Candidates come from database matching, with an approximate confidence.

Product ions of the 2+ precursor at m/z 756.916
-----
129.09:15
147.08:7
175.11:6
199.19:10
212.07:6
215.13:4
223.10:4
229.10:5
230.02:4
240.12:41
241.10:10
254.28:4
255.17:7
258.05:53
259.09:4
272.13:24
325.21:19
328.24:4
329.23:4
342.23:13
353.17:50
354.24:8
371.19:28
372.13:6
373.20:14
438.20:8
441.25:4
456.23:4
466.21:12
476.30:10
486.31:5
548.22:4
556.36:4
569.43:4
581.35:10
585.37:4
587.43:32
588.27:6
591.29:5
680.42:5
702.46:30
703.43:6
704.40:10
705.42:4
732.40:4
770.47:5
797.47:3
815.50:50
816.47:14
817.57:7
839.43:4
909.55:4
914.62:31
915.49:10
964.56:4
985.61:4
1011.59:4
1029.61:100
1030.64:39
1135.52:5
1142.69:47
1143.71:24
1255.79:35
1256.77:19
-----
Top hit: EQLIDVLDTLTPR
Probability correct: 99%
Runners-up: -
Chemical formula: C66H113N17O23
Monoisotopic mass: 1511.8195 Da
Matched intensity: 78%
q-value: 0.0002
Source protein: RNA polymerase sigma factor SigA (sigA, B8I6N1)
Position in protein: 289-301
Species: Ruminiclostridium cellulolyticum
Fragment matches:
1029.61	y9
258.05	b2
815.50	y7
353.17	b3-18
1142.69	y10
240.12	b2-18
1030.64	y9 isotope
1255.79	y11
587.43	y5
914.62	y8
702.46	y6
371.19	b3
1143.71	y10 isotope
272.13	y2
1256.77	y11 isotope
816.47	y7 isotope
373.20	y3
466.21	b4-18
581.35	b5-18
915.49	y8 isotope
255.17	y2-17
703.43	y6 isotope
588.27	y5 isotope
372.13	b3 isotope
175.11	y1
680.42	b6-18
486.31	y4
254.28	y2-18
1011.59	y9-18
909.55	b8-17
569.43	y5-18
456.23	a4
797.47	y7-18

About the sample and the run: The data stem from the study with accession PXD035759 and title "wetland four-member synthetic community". Experimental condition: organism: Ruminiclostridium cellulolyticum + Desulfovibrio vulgaris + Methanospirillum hungatei + Methanosaeta concilii; strain: H10 + Hildenborough + JF-1 + GP6; material: cells (quad-culture cell pellet); medium: modified VM medium with 10 g/L cellulose. Protein digestion was performed with trypsin. Fragmentation by HCD; spectra measured on LTQ Orbitrap Elite. Fragment masses are of low resolution, good to about 0.5 m/z.